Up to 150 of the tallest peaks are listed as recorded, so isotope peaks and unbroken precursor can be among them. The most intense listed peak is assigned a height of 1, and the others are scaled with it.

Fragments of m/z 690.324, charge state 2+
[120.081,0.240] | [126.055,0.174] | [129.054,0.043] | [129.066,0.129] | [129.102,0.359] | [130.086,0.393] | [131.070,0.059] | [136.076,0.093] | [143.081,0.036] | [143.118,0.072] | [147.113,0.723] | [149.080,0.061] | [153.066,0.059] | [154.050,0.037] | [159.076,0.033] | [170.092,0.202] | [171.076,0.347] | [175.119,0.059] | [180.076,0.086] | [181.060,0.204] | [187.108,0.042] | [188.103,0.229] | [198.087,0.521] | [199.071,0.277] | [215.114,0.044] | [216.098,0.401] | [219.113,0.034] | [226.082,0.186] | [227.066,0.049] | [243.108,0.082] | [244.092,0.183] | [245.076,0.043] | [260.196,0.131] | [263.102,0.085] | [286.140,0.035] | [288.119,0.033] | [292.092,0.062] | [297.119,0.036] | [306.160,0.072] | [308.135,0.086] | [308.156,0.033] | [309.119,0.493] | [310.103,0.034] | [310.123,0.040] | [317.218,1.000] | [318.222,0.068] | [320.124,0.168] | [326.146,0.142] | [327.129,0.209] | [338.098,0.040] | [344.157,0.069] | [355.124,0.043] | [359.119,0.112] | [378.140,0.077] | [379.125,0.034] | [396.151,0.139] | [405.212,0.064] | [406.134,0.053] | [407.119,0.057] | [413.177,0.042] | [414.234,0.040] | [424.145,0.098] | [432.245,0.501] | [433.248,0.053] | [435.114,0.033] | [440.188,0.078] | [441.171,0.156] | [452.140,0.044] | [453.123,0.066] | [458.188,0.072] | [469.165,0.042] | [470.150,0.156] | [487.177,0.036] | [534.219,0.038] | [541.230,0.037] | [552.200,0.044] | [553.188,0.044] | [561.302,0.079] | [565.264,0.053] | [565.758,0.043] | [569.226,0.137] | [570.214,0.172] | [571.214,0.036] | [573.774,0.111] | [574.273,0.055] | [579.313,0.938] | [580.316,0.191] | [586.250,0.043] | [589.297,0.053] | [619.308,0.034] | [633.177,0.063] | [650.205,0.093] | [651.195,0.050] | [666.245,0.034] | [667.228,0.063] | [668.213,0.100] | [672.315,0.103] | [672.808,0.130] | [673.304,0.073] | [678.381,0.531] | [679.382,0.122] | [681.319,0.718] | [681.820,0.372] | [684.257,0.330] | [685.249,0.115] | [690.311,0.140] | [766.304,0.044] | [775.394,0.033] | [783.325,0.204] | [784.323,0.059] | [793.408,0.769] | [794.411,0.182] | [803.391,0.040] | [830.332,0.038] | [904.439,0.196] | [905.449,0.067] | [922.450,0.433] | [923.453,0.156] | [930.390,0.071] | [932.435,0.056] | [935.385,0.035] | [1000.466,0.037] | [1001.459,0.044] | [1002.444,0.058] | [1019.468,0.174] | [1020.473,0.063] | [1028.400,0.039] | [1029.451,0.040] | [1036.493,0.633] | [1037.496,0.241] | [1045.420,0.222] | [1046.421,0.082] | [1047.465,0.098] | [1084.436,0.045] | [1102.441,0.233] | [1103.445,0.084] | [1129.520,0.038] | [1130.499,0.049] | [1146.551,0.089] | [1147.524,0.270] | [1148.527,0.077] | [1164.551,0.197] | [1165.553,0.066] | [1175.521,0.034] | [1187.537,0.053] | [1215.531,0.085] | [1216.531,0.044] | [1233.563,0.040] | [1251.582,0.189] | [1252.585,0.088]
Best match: QSQNEDVFDGLK
Est. probability: 99%
Modifications: none
Formula: C58H90N16O23
Explained intensity: 73%
Backbone bonds with an ion: 11 of 11
Source protein: Rhodanese domain-containing protein (AXG93_4295s1340, A0A176WAV0)
Location: 518-529
Neutral mass: 1378.633 Da
Order not fixed by the main ion series: none
Fragment annotation: 317.218 y3+; 579.313 y5+; 793.408 y7+; 147.113 y1+; 681.319 precursor-H2O++; 1036.493 y9+; 678.381 y6+; 198.087 b2-H2O+; 432.245 y4+; 922.450 y8+; 216.098 b2+; 130.086 y1-NH3+; 681.820 precursor-H2O++ M+1; 129.102 y1-H2O+; 684.257 b6-H2O+; 199.071 b2-NH3+; 1147.524 y10-NH3+; 1037.496 y9+ M+1; 120.081 imm F; 1102.441 b10-H2O+; 188.103 a2+; 1045.420 b9-H2O+; 327.129 b3-NH3+; 783.325 b7-H2O+; 1164.551 y10+; 904.439 y8-H2O+; 580.316 y5+ M+1; 1251.582 y11+; 226.082 int NE-H2O; 244.092 int NE; 794.411 y7+ M+1; 1019.468 y9-NH3+; 570.214 b5-NH3+; 320.124 int FDG; 441.171 b4-NH3+; 923.453 y8+ M+1; 326.146 b3-H2O+; 569.226 b5-H2O+; 260.196 y2+; 679.382 y6+ M+1; 359.119 int NED; 573.774 y10-H2O++; 1146.551 y10-H2O+; 1252.585 y11+ M+1; 263.102 int FD; 1215.531 b11-H2O+; 1103.445 b10-H2O+ M+1; 1046.421 b9-H2O+ M+1; 243.108 int QN; 561.302 y5-H2O+; 440.188 b4-H2O+; 1148.527 y10-NH3+ M+1; 458.188 int NEDV; 930.390 b8-H2O+; 344.157 b3+; 318.222 y3+ M+1; 905.449 y8-H2O+ M+1; 1165.553 y10+ M+1; 1020.473 y9-NH3+ M+1; 784.323 b7-H2O+ M+1; 574.273 y10-H2O++ M+1; 433.248 y4+ M+1; 227.066 int ED-H2O; 215.114 int QN-CO; 1216.531 b11-H2O+ M+1; 245.076 int ED; 1233.563 y11-H2O+; 414.234 y4-H2O+; 571.214 b5-NH3+ M+1; 487.177 int QNED; 286.140 int DGL; 775.394 y7-H2O+

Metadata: Species of origin: Marchantia polymorpha. The protease here was trypsin. Acquisition: HCD on Orbitrap Exploris 480.